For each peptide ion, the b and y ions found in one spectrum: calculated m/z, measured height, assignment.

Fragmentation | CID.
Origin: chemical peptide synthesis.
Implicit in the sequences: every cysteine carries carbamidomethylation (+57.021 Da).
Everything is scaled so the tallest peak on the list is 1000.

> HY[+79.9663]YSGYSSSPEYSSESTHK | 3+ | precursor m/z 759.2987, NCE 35
[284.17, 10] "y2"
[344.61, 10] "b5++"
[381.10, 60] "b2"
[385.22, 20] "y3"
[426.14, 80] "b6++"
[469.71, 200] "y8++"
[472.25, 80] "y4"
[534.24, 30] "y9++"
[544.16, 20] "b3"
[582.76, 1000] "y10++"
[601.29, 60] "y5"
[626.28, 210] "y11++"
[631.19, 30] "b4"
[669.74, 150] "b11++"
[688.33, 370] "y6"
[713.31, 100] "y13++"
[751.27, 40] "b12++"
[775.36, 300] "y7"
[794.79, 40] "b13++"
[823.35, 30] "y15++"
[851.28, 320] "b6"
[866.87, 30] "y16++"
[902.82, 20] "b15++"
[938.42, 420] "y8"
[948.40, 130] "y17++"
[1025.34, 50] "b8"
[1065.39, 90] "b18++"
[1067.46, 110] "y9"
[1069.91, 180] "y18++"
[1112.37, 170] "b9"
[1164.52, 700] "y10"
[1251.55, 50] "y11"
[1338.58, 100] "y12"
[1425.61, 10] "y13"
[1501.53, 20] "b12"

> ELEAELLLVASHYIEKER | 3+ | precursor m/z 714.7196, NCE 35
[243.13, 20] "b2"
[372.18, 10] "b3"
[419.23, 10] "y6++"
[432.26, 20] "y3"
[443.21, 10] "b4"
[487.76, 40] "y7++"
[531.27, 120] "y8++"
[561.30, 50] "y4"
[566.79, 340] "y9++"
[616.33, 260] "y10++"
[672.87, 630] "y11++"
[674.38, 130] "y5"
[685.34, 30] "b6"
[729.41, 670] "y12++"
[785.95, 1000] "y13++"
[798.42, 20] "b7"
[837.45, 20] "y6"
[850.47, 820] "y14++"
[885.99, 760] "y15++"
[911.51, 10] "b8"
[950.51, 660] "y16++"
[984.52, 30] "b17++"
[1007.05, 20] "y17++"
[1010.58, 10] "b9"
[1081.61, 10] "b10"

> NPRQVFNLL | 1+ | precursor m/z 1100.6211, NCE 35
[368.20, 40] "b3"
[496.26, 20] "b4"
[595.33, 30] "b5"
[733.42, 20] "y6"
[742.40, 50] "b6"
[856.44, 160] "b7"
[889.53, 1000] "y7"
[969.53, 290] "b8"
[986.58, 220] "y8"

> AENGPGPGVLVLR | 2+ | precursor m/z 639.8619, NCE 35
[201.09, 60] "b2"
[288.20, 370] "y2"
[315.13, 70] "b3"
[328.73, 110] "y6++"
[372.15, 200] "b4"
[377.25, 60] "y7++"
[387.27, 280] "y3"
[405.76, 30] "y8++"
[454.29, 680] "y9++"
[469.20, 10] "b5"
[482.80, 410] "y10++"
[500.36, 550] "y4"
[526.23, 90] "b6"
[539.82, 770] "y11++"
[599.42, 80] "y5"
[604.34, 80] "y12++"
[623.28, 110] "b7"
[656.45, 50] "y6"
[680.30, 20] "b8"
[753.50, 550] "y7"
[779.37, 100] "b9"
[810.52, 150] "y8"
[892.45, 90] "b10"
[907.57, 1000] "y9"
[964.59, 370] "y10"
[991.52, 170] "b11"
[1078.64, 70] "y11"
[1104.60, 100] "b12"

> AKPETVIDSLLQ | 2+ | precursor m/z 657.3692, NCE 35
[200.14, 160] "b2"
[260.16, 280] "y2"
[373.24, 70] "y3"
[426.23, 50] "b4"
[460.28, 20] "y4"
[527.28, 160] "b5"
[575.30, 320] "y5"
[584.33, 110] "b11++"
[621.85, 100] "y11++"
[626.35, 620] "b6"
[688.39, 240] "y6"
[739.43, 430] "b7"
[854.46, 180] "b8"
[888.50, 40] "y8"
[941.49, 60] "b9"
[1054.58, 770] "b10"
[1114.60, 590] "y10"
[1167.66, 1000] "b11"

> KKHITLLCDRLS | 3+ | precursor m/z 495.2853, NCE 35
[254.17, 10] "b4++"
[257.20, 60] "b2"
[304.70, 40] "b5++"
[325.65, 50] "y5++"
[361.24, 120] "b6++"
[375.24, 170] "y3"
[382.19, 120] "y6++"
[394.26, 40] "b3"
[417.78, 260] "b7++"
[438.73, 100] "y7++"
[489.26, 890] "y8++"
[490.26, 80] "y4"
[507.34, 40] "b4"
[545.80, 20] "y9++"
[555.31, 30] "b9++"
[608.39, 60] "b5"
[614.33, 150] "y10++"
[633.36, 380] "b10++"
[650.29, 370] "y5"
[678.38, 190] "y11++"
[689.90, 1000] "b11++"
[721.47, 50] "b6"
[763.38, 90] "y6"
[834.56, 20] "b7"
[876.46, 80] "y7"
[977.51, 20] "y8"